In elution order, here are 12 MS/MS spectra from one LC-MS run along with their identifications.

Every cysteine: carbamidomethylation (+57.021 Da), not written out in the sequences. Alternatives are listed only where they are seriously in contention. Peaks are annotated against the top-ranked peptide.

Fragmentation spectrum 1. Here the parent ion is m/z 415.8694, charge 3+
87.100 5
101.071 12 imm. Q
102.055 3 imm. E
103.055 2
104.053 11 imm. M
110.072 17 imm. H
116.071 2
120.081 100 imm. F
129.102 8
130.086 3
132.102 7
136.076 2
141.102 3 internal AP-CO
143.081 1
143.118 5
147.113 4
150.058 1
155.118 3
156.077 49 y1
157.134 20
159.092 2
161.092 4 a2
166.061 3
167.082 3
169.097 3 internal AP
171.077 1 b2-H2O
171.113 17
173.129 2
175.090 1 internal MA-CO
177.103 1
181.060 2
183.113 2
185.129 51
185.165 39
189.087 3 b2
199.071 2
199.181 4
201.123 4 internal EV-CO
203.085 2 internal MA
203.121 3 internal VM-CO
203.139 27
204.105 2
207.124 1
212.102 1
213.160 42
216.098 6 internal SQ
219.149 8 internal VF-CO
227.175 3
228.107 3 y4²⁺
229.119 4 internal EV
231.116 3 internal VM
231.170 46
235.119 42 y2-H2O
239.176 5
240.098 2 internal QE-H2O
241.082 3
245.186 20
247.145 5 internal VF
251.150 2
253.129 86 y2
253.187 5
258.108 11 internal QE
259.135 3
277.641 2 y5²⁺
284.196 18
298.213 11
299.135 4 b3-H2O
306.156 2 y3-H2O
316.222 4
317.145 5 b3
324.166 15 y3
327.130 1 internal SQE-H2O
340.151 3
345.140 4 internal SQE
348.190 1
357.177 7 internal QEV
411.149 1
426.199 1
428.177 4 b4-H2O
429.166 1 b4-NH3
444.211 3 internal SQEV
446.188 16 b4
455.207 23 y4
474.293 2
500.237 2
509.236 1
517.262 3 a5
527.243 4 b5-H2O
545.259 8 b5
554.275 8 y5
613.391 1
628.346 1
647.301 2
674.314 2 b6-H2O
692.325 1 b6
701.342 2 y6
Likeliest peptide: TSQEVFVMAPH
Confidence: secure, 99%
Close rivals: n/a
Mods: none
Organism: Nematostella vectensis
Measured neutral mass: 1244.586 Da
Termini: one end was not made by the enzyme
Order not shown by the fragments: T1-S2

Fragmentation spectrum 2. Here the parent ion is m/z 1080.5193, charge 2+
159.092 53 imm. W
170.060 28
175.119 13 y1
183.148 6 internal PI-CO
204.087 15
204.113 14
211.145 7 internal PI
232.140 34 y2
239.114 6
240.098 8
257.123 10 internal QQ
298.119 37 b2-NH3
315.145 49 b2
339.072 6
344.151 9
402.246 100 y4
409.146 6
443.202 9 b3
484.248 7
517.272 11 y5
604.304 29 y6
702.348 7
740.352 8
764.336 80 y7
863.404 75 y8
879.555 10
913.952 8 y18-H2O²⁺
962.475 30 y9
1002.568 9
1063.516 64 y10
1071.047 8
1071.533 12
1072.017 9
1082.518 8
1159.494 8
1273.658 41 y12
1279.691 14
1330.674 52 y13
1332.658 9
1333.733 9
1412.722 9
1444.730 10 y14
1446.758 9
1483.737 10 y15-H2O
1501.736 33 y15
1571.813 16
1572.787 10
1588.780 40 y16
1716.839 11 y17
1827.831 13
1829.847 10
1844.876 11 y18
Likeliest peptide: WQQQSGNGPITVVCSDGIGR picked at isotope +1
Confidence: secure, 99%
Close rivals: n/a
Mods: only the fixed ones
Organism: Nematostella vectensis
Measured neutral mass: 2159.024 Da (M+1 peak)
Order not shown by the fragments: W1-Q2, P9-I10, G17-I18

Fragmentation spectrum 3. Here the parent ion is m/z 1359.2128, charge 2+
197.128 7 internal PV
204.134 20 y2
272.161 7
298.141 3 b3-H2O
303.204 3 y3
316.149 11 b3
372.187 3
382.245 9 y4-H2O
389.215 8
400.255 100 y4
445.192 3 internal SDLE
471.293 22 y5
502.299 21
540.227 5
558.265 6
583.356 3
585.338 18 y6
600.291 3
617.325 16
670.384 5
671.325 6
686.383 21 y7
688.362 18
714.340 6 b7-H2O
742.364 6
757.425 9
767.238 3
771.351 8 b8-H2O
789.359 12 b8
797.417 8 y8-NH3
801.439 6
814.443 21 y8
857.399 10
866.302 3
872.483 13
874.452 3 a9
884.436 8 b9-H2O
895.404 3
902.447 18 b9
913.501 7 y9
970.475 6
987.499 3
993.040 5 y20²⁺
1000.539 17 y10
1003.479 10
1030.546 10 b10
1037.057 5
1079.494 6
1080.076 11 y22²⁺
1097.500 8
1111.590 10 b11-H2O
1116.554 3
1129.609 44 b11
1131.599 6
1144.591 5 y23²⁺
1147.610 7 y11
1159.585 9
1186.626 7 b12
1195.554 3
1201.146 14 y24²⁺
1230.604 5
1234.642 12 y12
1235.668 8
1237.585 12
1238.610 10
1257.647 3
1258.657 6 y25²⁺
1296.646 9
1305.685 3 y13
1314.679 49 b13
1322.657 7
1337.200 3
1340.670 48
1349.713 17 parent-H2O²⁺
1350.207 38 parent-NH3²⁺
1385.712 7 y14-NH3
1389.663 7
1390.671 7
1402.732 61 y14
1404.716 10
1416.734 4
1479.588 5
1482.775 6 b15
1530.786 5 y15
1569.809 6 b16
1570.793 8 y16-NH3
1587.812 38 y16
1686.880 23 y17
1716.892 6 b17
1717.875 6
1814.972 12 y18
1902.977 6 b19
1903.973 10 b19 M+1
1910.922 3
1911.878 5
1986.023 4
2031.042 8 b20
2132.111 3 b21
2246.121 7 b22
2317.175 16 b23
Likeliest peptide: LSDLESSGLKVGQPASFSVQTNAPVGK picked at isotope +1
Confidence: secure, 99%
Close rivals: n/a
Mods: none
Organism: Nematostella vectensis
Measured neutral mass: 2716.411 Da (M+1 peak)
Order not shown by the fragments: L1-S2, G26-K27

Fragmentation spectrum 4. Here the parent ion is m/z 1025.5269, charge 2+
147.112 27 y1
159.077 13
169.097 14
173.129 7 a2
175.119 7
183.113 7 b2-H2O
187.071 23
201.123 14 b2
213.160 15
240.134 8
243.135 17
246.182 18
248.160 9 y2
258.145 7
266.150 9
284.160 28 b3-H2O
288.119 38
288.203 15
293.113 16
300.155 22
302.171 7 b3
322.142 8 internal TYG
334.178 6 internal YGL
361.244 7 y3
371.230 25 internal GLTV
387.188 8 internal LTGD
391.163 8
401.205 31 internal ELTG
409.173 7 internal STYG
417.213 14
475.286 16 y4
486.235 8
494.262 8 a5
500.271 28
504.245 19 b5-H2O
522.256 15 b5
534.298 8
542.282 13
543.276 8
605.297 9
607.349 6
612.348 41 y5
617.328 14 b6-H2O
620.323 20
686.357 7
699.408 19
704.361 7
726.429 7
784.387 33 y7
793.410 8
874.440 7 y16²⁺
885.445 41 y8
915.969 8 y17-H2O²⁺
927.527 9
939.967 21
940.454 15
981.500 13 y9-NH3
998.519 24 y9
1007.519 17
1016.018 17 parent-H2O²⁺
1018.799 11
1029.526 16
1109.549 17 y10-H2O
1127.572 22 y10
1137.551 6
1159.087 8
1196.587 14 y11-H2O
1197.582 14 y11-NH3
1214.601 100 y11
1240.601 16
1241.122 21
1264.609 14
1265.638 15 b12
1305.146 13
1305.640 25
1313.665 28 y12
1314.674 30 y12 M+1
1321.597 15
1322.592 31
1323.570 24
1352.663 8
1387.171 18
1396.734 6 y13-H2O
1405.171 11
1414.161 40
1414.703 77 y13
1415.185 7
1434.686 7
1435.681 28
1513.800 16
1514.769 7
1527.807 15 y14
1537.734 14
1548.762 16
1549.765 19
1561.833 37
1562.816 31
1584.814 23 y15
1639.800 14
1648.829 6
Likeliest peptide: LSTYGLTVSELTGDHNLTK picked at isotope +1
Confidence: secure, 99%
Close rivals: n/a
Mods: none
Organism: Nematostella vectensis
Measured neutral mass: 2049.039 Da (M+1 peak)
Order not shown by the fragments: L1-S2, G13-D14

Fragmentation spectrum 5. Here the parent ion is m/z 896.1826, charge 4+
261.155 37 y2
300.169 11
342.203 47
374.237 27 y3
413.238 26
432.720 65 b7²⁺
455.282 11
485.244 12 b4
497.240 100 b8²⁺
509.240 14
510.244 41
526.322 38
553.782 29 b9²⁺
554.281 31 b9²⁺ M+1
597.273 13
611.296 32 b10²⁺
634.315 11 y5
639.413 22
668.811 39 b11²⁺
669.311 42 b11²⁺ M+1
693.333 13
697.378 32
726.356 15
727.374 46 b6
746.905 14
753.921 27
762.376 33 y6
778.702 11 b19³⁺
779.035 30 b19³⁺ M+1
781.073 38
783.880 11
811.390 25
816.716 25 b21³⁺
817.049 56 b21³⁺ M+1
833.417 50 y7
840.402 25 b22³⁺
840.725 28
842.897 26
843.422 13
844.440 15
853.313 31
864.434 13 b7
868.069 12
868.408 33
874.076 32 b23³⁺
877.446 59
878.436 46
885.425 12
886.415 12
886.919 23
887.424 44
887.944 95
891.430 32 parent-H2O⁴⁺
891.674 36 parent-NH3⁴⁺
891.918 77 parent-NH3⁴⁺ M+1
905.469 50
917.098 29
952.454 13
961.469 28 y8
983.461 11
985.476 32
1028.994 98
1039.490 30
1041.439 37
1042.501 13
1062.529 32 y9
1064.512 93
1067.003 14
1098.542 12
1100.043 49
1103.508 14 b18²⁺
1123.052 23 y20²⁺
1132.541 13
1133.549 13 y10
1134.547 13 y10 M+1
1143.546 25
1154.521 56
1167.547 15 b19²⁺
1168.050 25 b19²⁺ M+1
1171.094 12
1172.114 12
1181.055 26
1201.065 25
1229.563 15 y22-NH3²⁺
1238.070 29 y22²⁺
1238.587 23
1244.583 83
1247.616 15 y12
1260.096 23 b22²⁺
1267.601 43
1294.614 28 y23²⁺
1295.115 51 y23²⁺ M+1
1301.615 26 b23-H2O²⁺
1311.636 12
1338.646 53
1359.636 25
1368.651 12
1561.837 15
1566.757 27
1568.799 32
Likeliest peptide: ARQELEHELDDLNERLDEQGGATQAQMELNK picked at isotope +1
Confidence: secure, 98%
Close rivals: n/a
Mods: none
Organism: Nematostella vectensis
Measured neutral mass: 3580.701 Da (M+1 peak)
Order not shown by the fragments: A1-E4, L5-E6, L12-E18, M27-E28, N30-K31

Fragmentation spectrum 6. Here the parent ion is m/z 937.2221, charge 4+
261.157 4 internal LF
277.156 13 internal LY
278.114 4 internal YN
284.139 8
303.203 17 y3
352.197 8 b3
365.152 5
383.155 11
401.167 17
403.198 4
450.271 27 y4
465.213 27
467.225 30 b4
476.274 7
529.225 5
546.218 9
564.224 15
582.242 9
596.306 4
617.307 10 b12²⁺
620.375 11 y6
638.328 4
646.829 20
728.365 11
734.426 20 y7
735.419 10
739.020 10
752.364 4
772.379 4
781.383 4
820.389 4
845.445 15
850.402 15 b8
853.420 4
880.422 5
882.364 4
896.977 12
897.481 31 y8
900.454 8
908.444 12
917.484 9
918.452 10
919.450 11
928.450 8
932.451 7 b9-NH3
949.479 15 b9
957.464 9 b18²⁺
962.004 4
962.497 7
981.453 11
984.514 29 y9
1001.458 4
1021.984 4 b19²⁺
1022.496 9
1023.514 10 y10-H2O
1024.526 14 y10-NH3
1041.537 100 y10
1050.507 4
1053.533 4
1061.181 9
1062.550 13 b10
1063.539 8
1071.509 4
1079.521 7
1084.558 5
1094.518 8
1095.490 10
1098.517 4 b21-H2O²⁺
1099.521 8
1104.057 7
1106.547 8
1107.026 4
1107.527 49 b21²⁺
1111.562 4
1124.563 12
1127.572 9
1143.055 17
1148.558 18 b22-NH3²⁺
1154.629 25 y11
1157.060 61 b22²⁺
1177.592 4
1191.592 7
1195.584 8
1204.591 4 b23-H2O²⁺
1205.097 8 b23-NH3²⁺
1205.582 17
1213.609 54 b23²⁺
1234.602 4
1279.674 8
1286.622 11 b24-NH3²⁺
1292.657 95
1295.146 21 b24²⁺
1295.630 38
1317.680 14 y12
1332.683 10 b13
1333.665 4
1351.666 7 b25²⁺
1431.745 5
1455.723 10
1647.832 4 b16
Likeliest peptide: TLHDPTGQVINGVSEVHEENGVLYLGSYNGLFVGK picked at isotope +3
Confidence: probable, 95%
Close rivals: n/a
Mods: none
Organism: Nematostella vectensis
Measured neutral mass: 3744.859 Da (M+3 peak)
Order not shown by the fragments: T1-H3, P5-Q8, N11-G12, S14-V16, H17-E18, N20-G21, G30-L31, V33-K35

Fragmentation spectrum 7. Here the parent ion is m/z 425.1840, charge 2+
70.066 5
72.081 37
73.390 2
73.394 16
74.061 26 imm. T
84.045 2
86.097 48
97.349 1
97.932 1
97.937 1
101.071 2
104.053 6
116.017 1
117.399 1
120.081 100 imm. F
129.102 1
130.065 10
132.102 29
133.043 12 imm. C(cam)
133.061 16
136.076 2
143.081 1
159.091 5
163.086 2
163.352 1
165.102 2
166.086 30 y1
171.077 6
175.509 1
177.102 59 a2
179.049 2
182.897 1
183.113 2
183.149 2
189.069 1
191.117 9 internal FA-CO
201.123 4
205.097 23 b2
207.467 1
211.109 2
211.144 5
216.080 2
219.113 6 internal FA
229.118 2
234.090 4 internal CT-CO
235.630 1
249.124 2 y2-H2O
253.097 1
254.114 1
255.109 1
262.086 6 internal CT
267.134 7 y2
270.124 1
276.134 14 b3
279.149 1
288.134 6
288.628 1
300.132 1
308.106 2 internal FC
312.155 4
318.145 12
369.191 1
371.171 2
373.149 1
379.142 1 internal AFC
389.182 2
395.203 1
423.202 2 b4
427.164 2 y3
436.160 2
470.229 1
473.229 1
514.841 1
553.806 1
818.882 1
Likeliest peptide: GFAFCTF
Confidence: probable, 90%
Close rivals: n/a
Mods: only the fixed ones
Measured neutral mass: 848.353 Da
Termini: one end was not made by the enzyme
Order not shown by the fragments: G1-F2

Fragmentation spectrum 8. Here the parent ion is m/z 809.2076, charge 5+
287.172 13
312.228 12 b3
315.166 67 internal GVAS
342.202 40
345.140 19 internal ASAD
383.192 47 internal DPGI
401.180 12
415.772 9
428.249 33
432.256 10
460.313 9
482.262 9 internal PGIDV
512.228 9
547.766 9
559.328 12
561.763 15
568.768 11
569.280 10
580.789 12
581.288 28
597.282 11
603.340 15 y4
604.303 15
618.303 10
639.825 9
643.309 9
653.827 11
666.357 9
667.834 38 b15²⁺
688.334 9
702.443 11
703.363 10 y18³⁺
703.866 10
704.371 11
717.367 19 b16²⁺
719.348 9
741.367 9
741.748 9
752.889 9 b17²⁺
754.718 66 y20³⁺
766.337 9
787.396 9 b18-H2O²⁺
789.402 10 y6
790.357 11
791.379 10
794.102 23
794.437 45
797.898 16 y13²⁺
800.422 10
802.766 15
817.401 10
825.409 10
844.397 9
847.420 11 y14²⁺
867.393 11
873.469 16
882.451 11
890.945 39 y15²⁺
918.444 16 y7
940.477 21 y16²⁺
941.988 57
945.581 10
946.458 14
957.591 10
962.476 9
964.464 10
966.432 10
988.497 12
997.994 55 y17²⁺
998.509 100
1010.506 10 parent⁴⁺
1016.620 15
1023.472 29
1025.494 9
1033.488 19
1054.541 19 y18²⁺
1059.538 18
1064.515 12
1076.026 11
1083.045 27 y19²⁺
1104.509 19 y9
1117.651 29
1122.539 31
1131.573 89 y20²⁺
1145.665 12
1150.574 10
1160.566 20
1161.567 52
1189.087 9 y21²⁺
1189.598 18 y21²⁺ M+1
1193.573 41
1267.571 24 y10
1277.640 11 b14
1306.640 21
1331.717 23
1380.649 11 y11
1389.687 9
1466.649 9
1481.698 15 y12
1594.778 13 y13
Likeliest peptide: VVICGGGNGAHALAGVASADPGIDVSVLTLYADEADRWNK picked at isotope +3
Confidence: secure, 98%
Close rivals: n/a
Mods: only the fixed ones
Organism: Nematostella vectensis
Measured neutral mass: 4041.002 Da (M+3 peak)
Order not shown by the fragments: V1-I3, C4-A14, S18-A19, A32-D33, A35-D36, R37-K40

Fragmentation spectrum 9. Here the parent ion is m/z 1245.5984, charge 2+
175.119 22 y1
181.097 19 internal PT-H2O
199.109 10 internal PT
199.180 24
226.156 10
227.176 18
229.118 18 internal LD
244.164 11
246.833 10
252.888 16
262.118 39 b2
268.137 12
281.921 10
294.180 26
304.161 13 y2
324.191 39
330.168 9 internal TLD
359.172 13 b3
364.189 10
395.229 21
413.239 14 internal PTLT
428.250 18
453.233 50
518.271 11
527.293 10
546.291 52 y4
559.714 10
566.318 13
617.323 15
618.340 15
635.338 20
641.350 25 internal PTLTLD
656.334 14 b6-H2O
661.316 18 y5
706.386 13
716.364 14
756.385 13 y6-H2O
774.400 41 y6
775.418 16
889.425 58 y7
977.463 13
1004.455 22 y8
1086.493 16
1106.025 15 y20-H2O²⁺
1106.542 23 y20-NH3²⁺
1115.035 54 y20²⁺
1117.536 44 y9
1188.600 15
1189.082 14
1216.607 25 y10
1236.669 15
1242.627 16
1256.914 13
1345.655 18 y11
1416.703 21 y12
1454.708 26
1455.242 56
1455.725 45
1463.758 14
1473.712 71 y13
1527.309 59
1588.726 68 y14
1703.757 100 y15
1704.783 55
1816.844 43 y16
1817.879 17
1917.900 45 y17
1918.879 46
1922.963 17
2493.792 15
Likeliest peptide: NFPTLTLDN(+0.98)GAEVLDDLDEIER
Confidence: secure, 99%
Close rivals: n/a
Mods: deamidation on N9
Organism: Nematostella vectensis
Measured neutral mass: 2489.182 Da
Order not shown by the fragments: N1-F2, T4-L5, E19-I20

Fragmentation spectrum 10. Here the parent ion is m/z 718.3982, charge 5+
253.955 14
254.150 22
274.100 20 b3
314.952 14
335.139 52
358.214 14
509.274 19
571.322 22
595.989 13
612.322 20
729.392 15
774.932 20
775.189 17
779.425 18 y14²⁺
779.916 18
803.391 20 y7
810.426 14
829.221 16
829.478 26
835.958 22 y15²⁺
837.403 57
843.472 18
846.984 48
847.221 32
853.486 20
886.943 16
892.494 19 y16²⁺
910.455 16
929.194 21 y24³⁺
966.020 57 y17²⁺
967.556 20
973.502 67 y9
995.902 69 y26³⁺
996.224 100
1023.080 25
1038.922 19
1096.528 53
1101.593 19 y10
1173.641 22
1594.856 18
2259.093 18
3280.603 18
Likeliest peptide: SDASLQSILSKLYHLFLLTQVQKGLGYFTTSK picked at isotope +1
Confidence: probable, 90%
Close rivals: n/a
Mods: none
Organism: Nematostella vectensis
Measured neutral mass: 3586.955 Da (M+1 peak)
Order not shown by the fragments: S1-A3, S4-Q6, S7-I8, L9-L15, T19-Q22, G24-L25, G26-K32

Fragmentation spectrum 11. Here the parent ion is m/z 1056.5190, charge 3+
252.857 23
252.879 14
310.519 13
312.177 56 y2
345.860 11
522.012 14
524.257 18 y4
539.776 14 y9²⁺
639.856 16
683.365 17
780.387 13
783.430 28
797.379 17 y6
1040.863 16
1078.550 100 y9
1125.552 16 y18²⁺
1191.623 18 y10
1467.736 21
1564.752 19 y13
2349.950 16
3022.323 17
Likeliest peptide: SFPLTEELWLSWIEDELPLACIPDHR picked at isotope +1
Confidence: probable, 90%
Close rivals: n/a
Mods: only the fixed ones
Measured neutral mass: 3166.535 Da (M+1 peak)
Order not shown by the fragments: S1-L8, W9-I13, E14-E16, P18-A20, C21-I22, P23-D24, H25-R26

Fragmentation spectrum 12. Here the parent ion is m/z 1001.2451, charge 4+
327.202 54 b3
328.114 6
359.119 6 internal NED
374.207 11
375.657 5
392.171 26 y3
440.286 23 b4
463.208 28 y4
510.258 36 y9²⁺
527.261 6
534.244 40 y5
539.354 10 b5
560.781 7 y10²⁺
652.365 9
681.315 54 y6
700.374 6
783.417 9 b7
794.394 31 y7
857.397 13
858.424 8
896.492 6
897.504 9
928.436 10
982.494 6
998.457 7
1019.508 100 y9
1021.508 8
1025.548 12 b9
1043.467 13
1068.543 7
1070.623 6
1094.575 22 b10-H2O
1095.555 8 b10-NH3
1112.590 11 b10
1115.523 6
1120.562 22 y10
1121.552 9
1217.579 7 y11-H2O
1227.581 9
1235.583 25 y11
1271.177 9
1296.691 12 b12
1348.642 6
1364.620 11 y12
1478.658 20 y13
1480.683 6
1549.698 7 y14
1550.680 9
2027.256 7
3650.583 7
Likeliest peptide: NLVLVDELESLAPIMNCQIADLANEDTPQLFAACGR picked at isotope +1
Confidence: probable, 95%
Close rivals: n/a
Mods: only the fixed ones
Organism: Nematostella vectensis
Measured neutral mass: 4000.951 Da (M+1 peak)
Order not shown by the fragments: N1-V3, D6-E7, L8-E9, L11-A12, P13-L22, P28-Q29, C34-R36

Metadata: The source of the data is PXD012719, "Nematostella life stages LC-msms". Sample origin: Nematostella vectensis. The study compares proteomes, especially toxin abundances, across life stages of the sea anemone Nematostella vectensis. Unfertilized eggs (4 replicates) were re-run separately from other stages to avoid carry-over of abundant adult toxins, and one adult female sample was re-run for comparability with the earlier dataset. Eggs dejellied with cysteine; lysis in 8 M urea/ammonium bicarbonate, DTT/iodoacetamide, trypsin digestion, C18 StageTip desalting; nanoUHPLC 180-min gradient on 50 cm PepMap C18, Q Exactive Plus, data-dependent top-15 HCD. Proteolytic enzyme: trypsin. The fragments were produced by HCD.